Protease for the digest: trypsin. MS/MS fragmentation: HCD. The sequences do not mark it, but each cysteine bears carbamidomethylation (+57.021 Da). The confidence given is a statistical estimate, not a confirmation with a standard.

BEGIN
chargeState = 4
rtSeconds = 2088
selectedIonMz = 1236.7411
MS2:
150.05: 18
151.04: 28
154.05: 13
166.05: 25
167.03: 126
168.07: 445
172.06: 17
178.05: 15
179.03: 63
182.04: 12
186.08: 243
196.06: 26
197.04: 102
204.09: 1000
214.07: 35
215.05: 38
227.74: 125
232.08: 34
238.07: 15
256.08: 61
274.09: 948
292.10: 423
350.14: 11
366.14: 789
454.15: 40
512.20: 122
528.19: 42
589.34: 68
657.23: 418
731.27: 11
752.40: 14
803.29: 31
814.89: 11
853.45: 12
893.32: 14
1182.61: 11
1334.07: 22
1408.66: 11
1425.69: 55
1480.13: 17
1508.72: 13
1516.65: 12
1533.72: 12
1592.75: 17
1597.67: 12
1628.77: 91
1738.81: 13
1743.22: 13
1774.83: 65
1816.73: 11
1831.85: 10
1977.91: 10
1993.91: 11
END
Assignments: ox HexNAc-2H2O 168.07, ox HexNAc-H2O 186.08, ox HexNAc 204.09, ox NeuAc-H2O 274.09, ox NeuAc 292.10, ox HexHexNAc 366.14, ox HexHexNAcFuc 512.20, ox Hex2HexNAc 528.19, y5 589.34, ox HexHexNAcNeuAc 657.23, y6 752.40, Y1^2+ 814.89, y7 853.45, y10 1182.61, Y0 1425.69, Y1 1628.77, Y1+Fuc 1774.83, Y2 1831.85, Y2+Fuc 1977.91, Y3 1993.91
Proposed sequence: NESLETYPLTMK plus an N-glycan near 3518 Da; its composition is open 90%
Precursor neutral mass: 4942.935 Da